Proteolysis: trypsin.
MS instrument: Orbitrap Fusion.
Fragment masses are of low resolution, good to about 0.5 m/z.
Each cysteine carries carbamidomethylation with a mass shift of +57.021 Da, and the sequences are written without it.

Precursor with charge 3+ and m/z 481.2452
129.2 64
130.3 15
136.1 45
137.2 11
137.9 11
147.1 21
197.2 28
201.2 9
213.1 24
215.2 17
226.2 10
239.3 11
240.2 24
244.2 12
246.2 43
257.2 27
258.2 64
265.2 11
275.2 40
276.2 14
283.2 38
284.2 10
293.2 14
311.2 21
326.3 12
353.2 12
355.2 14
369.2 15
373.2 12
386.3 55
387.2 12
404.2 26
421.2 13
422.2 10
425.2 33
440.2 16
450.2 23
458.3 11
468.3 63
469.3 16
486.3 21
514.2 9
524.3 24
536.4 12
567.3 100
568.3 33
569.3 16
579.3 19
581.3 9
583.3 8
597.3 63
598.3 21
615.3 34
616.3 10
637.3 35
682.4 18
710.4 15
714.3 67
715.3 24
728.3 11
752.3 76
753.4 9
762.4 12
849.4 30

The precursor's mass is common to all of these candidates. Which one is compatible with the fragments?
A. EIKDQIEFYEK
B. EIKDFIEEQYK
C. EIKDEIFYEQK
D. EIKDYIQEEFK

The peptide is EIKDEIFYEQK (C).

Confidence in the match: very strong, 99%
Marked peaks: 129.2 y1-H2O, 136.1 immonium Y, 147.1 y1, 215.2 a2, 275.2 y2, 353.2 b3-H2O, 404.2 y3, 458.3 a4, 468.3 b4-H2O, 486.3 b4, 536.4 y8(2+), 567.3 y4, 568.3 y4 iso1, 615.3 b5, 616.3 b5 iso1, 710.4 b6-H2O, 714.3 y5, 715.3 y5 iso1, 728.3 b6